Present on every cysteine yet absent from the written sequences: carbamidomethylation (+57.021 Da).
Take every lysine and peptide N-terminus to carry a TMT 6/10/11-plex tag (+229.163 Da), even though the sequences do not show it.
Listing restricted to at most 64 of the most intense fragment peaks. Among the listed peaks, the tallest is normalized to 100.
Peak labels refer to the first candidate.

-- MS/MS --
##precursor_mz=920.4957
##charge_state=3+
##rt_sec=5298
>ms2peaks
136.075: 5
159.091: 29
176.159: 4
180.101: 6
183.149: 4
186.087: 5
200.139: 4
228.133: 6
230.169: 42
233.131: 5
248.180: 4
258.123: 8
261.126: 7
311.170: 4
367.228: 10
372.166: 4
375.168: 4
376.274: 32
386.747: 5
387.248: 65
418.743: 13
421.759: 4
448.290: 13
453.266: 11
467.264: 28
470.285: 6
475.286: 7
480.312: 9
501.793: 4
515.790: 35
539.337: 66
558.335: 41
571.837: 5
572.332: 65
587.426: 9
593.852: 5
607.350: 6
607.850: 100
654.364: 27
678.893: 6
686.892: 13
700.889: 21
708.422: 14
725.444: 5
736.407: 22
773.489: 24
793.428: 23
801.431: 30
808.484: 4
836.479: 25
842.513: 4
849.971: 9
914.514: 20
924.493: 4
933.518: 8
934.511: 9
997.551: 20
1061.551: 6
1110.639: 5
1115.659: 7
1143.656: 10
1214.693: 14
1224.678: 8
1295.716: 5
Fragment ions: 376.274 y1 | 539.337 y2 | 654.364 y3 | 801.431 y4 | 914.514 y5 | 1061.551 y6 | 587.426 b1 | 773.489 b3 | 387.248 b3^2 | 933.518 b4 | 467.264 b4^2 | 515.790 b5^2 | 1143.656 b6 | 572.332 b6^2 | 1214.693 b7 | 607.850 b7^2 | 700.889 b8^2 | 736.407 b9^2 | 793.428 b10^2 | 849.971 b11^2 | 997.551 y6-CH4SO | 1110.639 y7-CH4SO | 1224.678 y8-CH4SO | 1295.716 y9-CH4SO | 1115.659 a6 | 186.087 int(AN) | 200.139 int(NL-CO) | 228.133 int(NL) | 233.131 int(LM[Oxidation]-CO) | 258.123 int(AW) | 261.126 int(LM[Oxidation]) | 372.166 int(WAN) | 375.168 int(NLM[Oxidation]) | 136.075 imm Y | 159.091 imm W | 230.169 cleaved tag
Shortlist:
- KADCPIAWANLM[Oxidation]LFDYK | 99%
Mods: oxidation on M12
Monoisotopic mass: 2758.4795 Da
Precursor error: -5.2 ppm
Measured neutral mass: 2758.465 Da
Order not shown by the fragments: A2-D3

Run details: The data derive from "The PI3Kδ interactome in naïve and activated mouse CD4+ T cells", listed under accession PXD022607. Organism: Mus musculus. Conditions of this sample: material: CD4+ T cell blasts; extract: streptavidin affinity purification; mixed: p110δ-AviTag vs control pull-down, unstimulated vs TCR-stimulated. The enzyme used for digestion was trypsin. Run on Q Exactive Plus, fragmented with HCD.